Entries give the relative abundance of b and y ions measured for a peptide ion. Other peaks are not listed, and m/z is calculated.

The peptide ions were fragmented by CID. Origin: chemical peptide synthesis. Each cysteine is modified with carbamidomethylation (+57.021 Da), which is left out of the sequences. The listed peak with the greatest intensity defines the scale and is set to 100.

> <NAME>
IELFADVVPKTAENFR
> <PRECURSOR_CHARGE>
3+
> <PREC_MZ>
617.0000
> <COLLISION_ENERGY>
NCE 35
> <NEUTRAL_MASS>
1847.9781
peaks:
175.119	0.03 <y1>
243.134	10.74 <b2>
318.659	0.01 <y5 2+>
356.218	3.27 <b3>
369.182	0.03 <y6 2+>
433.230	0.29 <y7 2+>
436.230	0.39 <y3>
481.756	2.36 <y8 2+>
503.286	1.12 <b4>
531.291	1.94 <y9 2+>
556.821	0.11 <b10 2+>
565.273	0.46 <y4>
574.324	0.76 <b5>
580.825	3.61 <y10 2+>
607.345	0.27 <b11 2+>
636.310	0.25 <y5>
638.338	4.60 <y11 2+>
642.864	0.20 <b12 2+>
673.857	9.58 <y12 2+>
689.350	0.46 <b6>
707.385	0.08 <b13 2+>
737.358	0.33 <y6>
747.391	29.08 <y13 2+>
764.406	0.09 <b14 2+>
788.419	0.59 <b7>
803.933	100.00 <y14 2+>
865.453	0.09 <y7>
868.454	10.33 <y15 2+>
887.487	0.86 <b8>
962.505	0.82 <y8>
1061.574	0.07 <y9>
1112.635	0.01 <b10>
1160.642	0.04 <y10>
1213.683	0.01 <b11>
1275.669	0.01 <y11>
1346.706	0.03 <y12>

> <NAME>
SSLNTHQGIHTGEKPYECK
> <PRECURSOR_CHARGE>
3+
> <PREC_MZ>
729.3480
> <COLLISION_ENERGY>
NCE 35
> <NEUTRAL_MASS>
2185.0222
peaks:
288.155	0.79 <b3>
300.128	3.73 <y4 2+>
307.143	24.54 <y2>
320.656	0.82 <b6 2+>
402.198	2.72 <b4>
412.702	3.47 <y6 2+>
413.196	1.16 <b8 2+>
436.186	2.78 <y3>
477.223	2.07 <y7 2+>
503.246	5.18 <b5>
505.734	3.43 <y8 2+>
538.268	14.07 <b10 2+>
556.258	21.41 <y9 2+>
588.791	5.77 <b11 2+>
599.249	3.20 <y4>
617.302	3.88 <b12 2+>
624.788	13.31 <y10 2+>
640.305	13.38 <b6>
681.330	27.71 <y11 2+>
681.823	27.71 <b13 2+>
696.302	50.59 <y5>
709.840	25.49 <y12 2+>
745.871	17.52 <b14 2+>
768.363	11.81 <b7>
773.870	14.88 <y13 2+>
794.397	1.15 <b15 2+>
824.397	14.45 <y6>
825.385	10.14 <b8>
842.399	61.62 <y14 2+>
892.923	61.08 <y15 2+>
938.469	20.97 <b9>
940.450	100.00 <b17 2+>
949.944	63.96 <y16 2+>
953.440	5.83 <y7>
1006.486	20.87 <y17 2+>
1010.461	20.21 <y8>
1020.466	22.44 <b18 2+>
1050.002	0.70 <y18 2+>
1075.528	11.49 <b10>
1111.509	18.43 <y9>
1176.576	2.07 <b11>
1233.597	0.79 <b12>
1248.568	3.91 <y10>
1361.652	0.51 <y11>
1362.640	2.94 <b13>
1418.673	1.11 <y12>
1490.735	0.72 <b14>
1546.732	1.20 <y13>

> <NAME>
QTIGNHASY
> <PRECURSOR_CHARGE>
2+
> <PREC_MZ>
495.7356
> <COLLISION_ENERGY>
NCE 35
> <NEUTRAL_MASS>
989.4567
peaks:
182.081	67.04 <y1>
230.114	15.17 <b2>
239.108	0.50 <y4 2+>
269.113	47.24 <y2>
296.130	1.17 <y5 2+>
324.640	1.91 <y6 2+>
326.164	11.41 <b6 2+>
340.150	7.60 <y3>
343.198	5.69 <b3>
361.683	5.88 <b7 2+>
381.182	34.50 <y7 2+>
400.219	1.35 <b4>
405.199	48.51 <b8 2+>
431.706	1.97 <y8 2+>
514.262	1.41 <b5>
591.252	12.84 <y5>
648.274	100.00 <y6>
651.321	4.76 <b6>
722.358	16.71 <b7>
761.358	40.09 <y7>
809.390	9.67 <b8>
862.405	2.17 <y8>

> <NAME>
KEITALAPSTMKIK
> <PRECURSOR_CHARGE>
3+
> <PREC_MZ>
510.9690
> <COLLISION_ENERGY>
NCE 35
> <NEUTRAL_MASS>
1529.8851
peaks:
147.113	0.81 <y1>
186.118	0.43 <b3 2+>
258.145	0.80 <b2>
260.170	2.31 <y4 2+>
260.197	2.31 <y2>
272.160	0.29 <b5 2+>
310.694	2.05 <y5 2+>
328.703	3.19 <b6 2+>
354.210	1.90 <y6 2+>
364.221	4.71 <b7 2+>
371.229	1.50 <b3>
388.292	2.51 <y3>
402.736	100.00 <y7 2+>
412.747	2.64 <b8 2+>
438.255	20.37 <y8 2+>
456.263	1.56 <b9 2+>
494.797	7.54 <y9 2+>
519.332	3.47 <y4>
530.315	2.49 <y10 2+>
543.314	16.85 <b5>
572.308	2.33 <b11 2+>
580.839	2.94 <y11 2+>
620.380	11.07 <y5>
636.355	4.29 <b12 2+>
637.381	13.31 <y12 2+>
656.398	52.00 <b6>
692.897	11.71 <b13 2+>
701.902	60.45 <y13 2+>
707.412	13.66 <y6>
727.435	62.45 <b7>
804.465	53.56 <y7>
824.488	0.09 <b8>
875.502	6.81 <y8>
911.520	0.48 <b9>
988.586	0.55 <y9>
1012.567	0.28 <b10>
1059.623	0.22 <y10>
1143.608	0.45 <b11>
1160.671	0.20 <y11>
1271.703	0.05 <b12>
1273.755	0.05 <y12>

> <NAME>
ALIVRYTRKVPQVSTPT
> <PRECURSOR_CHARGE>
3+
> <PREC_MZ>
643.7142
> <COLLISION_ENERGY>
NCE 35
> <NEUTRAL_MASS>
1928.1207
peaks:
185.128	0.10 <b2>
217.118	16.64 <y2>
298.213	0.11 <b3>
318.166	2.22 <y3>
397.281	0.07 <b4>
405.198	0.36 <y4>
487.301	0.39 <b8 2+>
504.266	0.60 <y5>
551.348	2.07 <b9 2+>
553.382	0.35 <b5>
556.825	1.99 <y10 2+>
600.882	10.74 <b10 2+>
649.409	0.52 <b11 2+>
688.880	0.12 <y12 2+>
713.438	3.64 <b12 2+>
716.445	0.04 <b6>
729.378	2.79 <y7>
762.972	18.03 <b13 2+>
766.931	0.21 <y13 2+>
806.488	10.28 <b14 2+>
816.465	0.49 <y14 2+>
817.493	0.28 <b7>
828.446	0.42 <y8>
857.012	100.00 <b15 2+>
905.539	0.65 <b16 2+>
956.541	0.19 <y9>
973.594	0.06 <b8>
1112.642	0.01 <y10>
1200.758	0.03 <b10>

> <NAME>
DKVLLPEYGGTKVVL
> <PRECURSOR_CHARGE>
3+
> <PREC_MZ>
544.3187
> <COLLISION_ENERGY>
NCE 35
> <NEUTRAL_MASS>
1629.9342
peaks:
172.102	0.04 <b3 2+>
231.170	4.97 <y2>
244.129	0.46 <b2>
280.194	0.11 <y5 2+>
285.186	0.16 <b5 2+>
330.239	0.51 <y3>
333.713	0.42 <b6 2+>
337.216	0.48 <y7 2+>
343.198	0.45 <b3>
398.234	1.23 <b7 2+>
418.747	5.02 <y8 2+>
456.282	3.15 <b4>
458.334	0.92 <y4>
479.766	9.67 <b8 2+>
483.269	0.47 <y9 2+>
508.277	6.52 <b9 2+>
531.795	7.04 <y10 2+>
536.787	1.07 <b10 2+>
559.381	0.79 <y5>
569.366	9.02 <b5>
587.311	1.27 <b11 2+>
588.337	3.40 <y11 2+>
616.403	3.77 <y6>
644.879	3.00 <y12 2+>
651.359	3.63 <b12 2+>
666.419	0.62 <b6>
673.424	6.06 <y7>
694.413	2.53 <y13 2+>
700.893	49.05 <b13 2+>
750.427	100.00 <b14 2+>
758.461	0.65 <y14 2+>
795.461	4.07 <b7>
836.488	0.94 <y8>
958.524	0.76 <b8>
965.530	0.13 <y9>
1015.546	0.09 <b9>
1062.583	0.03 <y10>
1072.567	0.02 <b10>
1173.615	0.08 <b11>
1175.667	0.03 <y11>
1301.710	0.01 <b12>

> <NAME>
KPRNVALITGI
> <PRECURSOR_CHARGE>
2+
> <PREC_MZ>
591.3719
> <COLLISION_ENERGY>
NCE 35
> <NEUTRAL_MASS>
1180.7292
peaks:
189.123	3.89 <y2>
226.155	4.04 <b2>
290.171	32.32 <y3>
298.187	2.62 <b5 2+>
333.706	0.39 <b6 2+>
382.256	3.94 <b3>
390.248	15.04 <b7 2+>
403.255	52.83 <y4>
446.790	52.49 <b8 2+>
496.299	3.54 <b4>
497.314	77.93 <b9 2+>
516.339	45.12 <y5>
525.825	100.00 <b10 2+>
527.324	17.66 <y10 2+>
587.376	0.20 <y6>
595.367	1.81 <b5>
666.405	7.06 <b6>
686.445	0.20 <y7>
779.489	30.20 <b7>
800.488	0.62 <y8>
892.573	46.39 <b8>
956.589	2.62 <y9>
993.620	1.95 <b9>
1050.642	3.56 <b10>
1053.641	4.02 <y10>

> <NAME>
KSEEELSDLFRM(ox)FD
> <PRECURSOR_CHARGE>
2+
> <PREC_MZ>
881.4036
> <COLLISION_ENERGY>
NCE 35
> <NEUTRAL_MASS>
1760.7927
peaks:
281.113	2.63 <y2>
345.177	7.50 <b3>
402.193	0.67 <b7 2+>
428.149	7.83 <y3>
474.219	10.66 <b4>
480.218	0.82 <y7 2+>
516.248	1.03 <b9 2+>
580.276	1.58 <y9 2+>
584.250	31.03 <y4>
603.262	16.75 <b5>
644.798	2.31 <y10 2+>
667.833	43.80 <b11 2+>
709.319	19.57 <y11 2+>
716.346	31.79 <b6>
731.318	37.87 <y5>
741.351	38.35 <b12 2+>
773.840	7.76 <y12 2+>
803.378	21.92 <b7>
814.885	52.69 <b13 2+>
817.356	14.77 <y13 2+>
844.402	100.00 <y6>
918.405	93.80 <b8>
959.429	31.32 <y7>
1031.489	22.19 <b9>
1046.461	74.66 <y8>
1159.545	45.43 <y9>
1178.558	29.13 <b10>
1288.588	23.79 <y10>
1334.659	13.20 <b11>
1417.630	21.30 <y11>
1481.694	2.04 <b12>
1546.673	10.17 <y12>
1628.762	0.04 <b13>
1633.705	25.44 <y13>